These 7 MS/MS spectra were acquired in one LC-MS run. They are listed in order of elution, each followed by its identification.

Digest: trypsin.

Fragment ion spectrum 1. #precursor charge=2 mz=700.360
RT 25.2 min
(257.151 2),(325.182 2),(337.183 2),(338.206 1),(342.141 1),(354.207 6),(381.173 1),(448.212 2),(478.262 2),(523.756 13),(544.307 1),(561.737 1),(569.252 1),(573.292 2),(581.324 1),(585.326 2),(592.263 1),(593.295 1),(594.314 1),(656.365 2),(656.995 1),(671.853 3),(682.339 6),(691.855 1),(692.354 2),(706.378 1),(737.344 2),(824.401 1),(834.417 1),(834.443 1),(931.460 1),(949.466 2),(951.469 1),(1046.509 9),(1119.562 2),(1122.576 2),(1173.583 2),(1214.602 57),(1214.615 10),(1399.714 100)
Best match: GKPAPDQLDLSMK
Est. probability: 0.99
Theoretical neutral mass: 1398.7177 Da
Peak identities: 337.18 -> b4-17 | 354.21 -> b4 | 381.17 -> internal PAPD | 478.26 -> y4 | 523.76 -> y9^2+ | 569.25 -> internal PDQLD | 593.30 -> y5 | 671.85 -> y12^2+ | 682.34 -> internal PDQLDL | 691.86 -> precursor-17^2+ | 692.35 -> precursor-17^2+ isotope | 706.38 -> y6 | 834.44 -> y7 | 931.46 -> y8-18 | 949.47 -> y8 | 1046.51 -> y9 | 1122.58 -> b11 | 1214.62 -> y11 | 1399.71 -> precursor

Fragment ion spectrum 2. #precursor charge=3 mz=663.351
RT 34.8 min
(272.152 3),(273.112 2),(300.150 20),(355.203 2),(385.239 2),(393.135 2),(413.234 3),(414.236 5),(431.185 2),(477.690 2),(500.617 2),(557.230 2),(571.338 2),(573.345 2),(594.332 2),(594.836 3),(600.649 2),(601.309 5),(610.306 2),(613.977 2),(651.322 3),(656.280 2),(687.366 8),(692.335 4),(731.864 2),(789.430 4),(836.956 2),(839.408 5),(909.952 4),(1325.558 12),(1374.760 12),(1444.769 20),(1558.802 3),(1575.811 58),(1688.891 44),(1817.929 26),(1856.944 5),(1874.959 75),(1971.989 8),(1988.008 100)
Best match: IGEIMAADREITLNEGKK
Est. probability: 0.90
Theoretical neutral mass: 1987.0408 Da
Peak identities: 300.15 -> b3 | 385.24 -> a4 | 413.23 -> b4 | 594.33 -> y10^2+ | 594.84 -> y10^2+ isotope | 687.37 -> y12^2+ | 789.43 -> y7 | 1444.77 -> y13 | 1558.80 -> y14-17 | 1575.81 -> y14 | 1688.89 -> y15 | 1817.93 -> y16 | 1856.94 -> y17-18 | 1874.96 -> y17

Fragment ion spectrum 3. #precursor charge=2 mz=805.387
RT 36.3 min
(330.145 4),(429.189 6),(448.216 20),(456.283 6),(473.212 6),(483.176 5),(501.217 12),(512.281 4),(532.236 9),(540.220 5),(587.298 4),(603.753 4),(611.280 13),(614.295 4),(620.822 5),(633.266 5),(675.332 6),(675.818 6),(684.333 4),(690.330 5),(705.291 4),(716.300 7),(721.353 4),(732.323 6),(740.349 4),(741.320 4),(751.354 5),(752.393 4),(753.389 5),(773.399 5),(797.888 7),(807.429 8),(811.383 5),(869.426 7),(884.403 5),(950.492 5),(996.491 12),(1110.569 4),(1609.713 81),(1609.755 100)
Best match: IEEELGASAVYPGM[+15.9949]K
Est. probability: 0.90
Theoretical neutral mass: 1608.7705 Da
Peak identities: 448.22 -> y4 | 501.22 -> b4 | 611.28 -> y5 | 614.30 -> b5 | 675.33 -> y13-18^2+ | 675.82 -> y13-17^2+ | 684.33 -> y13^2+ | 740.35 -> y14-17^2+ | 811.38 -> b8-18 | 996.49 -> y10

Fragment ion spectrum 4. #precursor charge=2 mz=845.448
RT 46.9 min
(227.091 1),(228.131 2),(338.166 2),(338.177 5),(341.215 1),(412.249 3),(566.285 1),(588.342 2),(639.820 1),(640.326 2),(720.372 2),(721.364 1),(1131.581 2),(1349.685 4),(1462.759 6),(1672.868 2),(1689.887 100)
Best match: NIIAFGPEKPGIDYR
Est. probability: 0.99
Theoretical neutral mass: 1688.8886 Da
Peak identities: 228.13 -> b2 | 338.18 -> y2 | 341.22 -> b3 | 412.25 -> b4 | 566.29 -> y4 | 639.82 -> y11^2+ | 640.33 -> y11^2+ isotope | 720.37 -> y6 | 1131.58 -> y10 | 1349.69 -> y12 | 1462.76 -> y13 | 1689.89 -> precursor

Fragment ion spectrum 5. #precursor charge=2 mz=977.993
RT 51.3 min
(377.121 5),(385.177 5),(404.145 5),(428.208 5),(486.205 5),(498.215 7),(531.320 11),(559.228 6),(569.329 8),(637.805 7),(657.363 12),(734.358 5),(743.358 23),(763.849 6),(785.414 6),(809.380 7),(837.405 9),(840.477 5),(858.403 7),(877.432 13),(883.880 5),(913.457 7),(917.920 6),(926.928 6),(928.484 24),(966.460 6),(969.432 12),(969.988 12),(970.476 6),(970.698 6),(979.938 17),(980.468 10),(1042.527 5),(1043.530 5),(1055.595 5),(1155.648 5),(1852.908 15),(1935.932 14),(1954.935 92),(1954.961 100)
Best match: AINESDLGINPANDGSVIR
Est. probability: 0.90
Theoretical neutral mass: 1953.9756 Da
Peak identities: 428.21 -> b4 | 498.22 -> b5-17 | 531.32 -> y5 | 743.36 -> b7 | 877.43 -> y17-17^2+ | 913.46 -> b9 | 928.48 -> y9 | 1042.53 -> y10 | 1043.53 -> y10 isotope

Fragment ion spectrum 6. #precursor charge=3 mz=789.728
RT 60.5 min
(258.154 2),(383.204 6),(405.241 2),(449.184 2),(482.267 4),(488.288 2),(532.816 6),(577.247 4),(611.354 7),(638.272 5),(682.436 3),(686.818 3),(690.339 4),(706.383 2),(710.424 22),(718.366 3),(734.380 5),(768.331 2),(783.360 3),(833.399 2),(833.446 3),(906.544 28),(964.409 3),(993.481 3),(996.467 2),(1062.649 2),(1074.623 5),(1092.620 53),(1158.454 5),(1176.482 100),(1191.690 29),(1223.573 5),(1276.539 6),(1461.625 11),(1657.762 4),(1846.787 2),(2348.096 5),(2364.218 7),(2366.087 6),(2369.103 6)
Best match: RGIAVNVPVWVPDNC[+57.0215]IQC[+57.0215]NR
Est. probability: 0.90
Theoretical neutral mass: 2366.1736 Da
Peak identities: 383.20 -> internal PVW | 449.18 -> y3 | 577.25 -> y4 | 611.35 -> b6 | 638.27 -> y10^2+ | 690.34 -> y5 | 710.42 -> b7 | 906.54 -> b9 | 964.41 -> y7 | 1074.62 -> b10-18 | 1092.62 -> b10 | 1158.45 -> y9-18 | 1176.48 -> y9 | 1191.69 -> b11 | 1461.63 -> y11 | 1657.76 -> y13
Further peaks fit a co-eluting peptide: RLDTTFVC[+57.0215]FTEYDDTIQNK (3+), giving 718.37 -> y6 | 734.38 -> b6 | 833.40 -> y7 | 833.45 -> b7 | 993.48 -> b8

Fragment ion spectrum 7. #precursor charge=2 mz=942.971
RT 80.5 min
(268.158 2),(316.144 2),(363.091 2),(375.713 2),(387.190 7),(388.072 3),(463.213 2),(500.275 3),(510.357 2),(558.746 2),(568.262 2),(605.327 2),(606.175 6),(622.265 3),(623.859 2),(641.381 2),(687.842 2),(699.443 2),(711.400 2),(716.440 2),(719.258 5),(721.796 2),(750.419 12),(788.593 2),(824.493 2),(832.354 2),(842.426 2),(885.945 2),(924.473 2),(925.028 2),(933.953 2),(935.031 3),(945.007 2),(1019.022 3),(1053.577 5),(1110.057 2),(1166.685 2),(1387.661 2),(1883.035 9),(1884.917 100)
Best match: DSC[+57.0215]QDLLGFVHLIPDR
Est. probability: 0.90
Theoretical neutral mass: 1883.9200 Da
Peak identities: 363.09 -> b3 | 387.19 -> y3 | 500.28 -> y4 | 606.18 -> b5 | 719.26 -> b6 | 750.42 -> y6 | 832.35 -> b7 | 933.95 -> precursor-18^2+ | 1053.58 -> y9 | 1166.69 -> y10 | 1884.92 -> precursor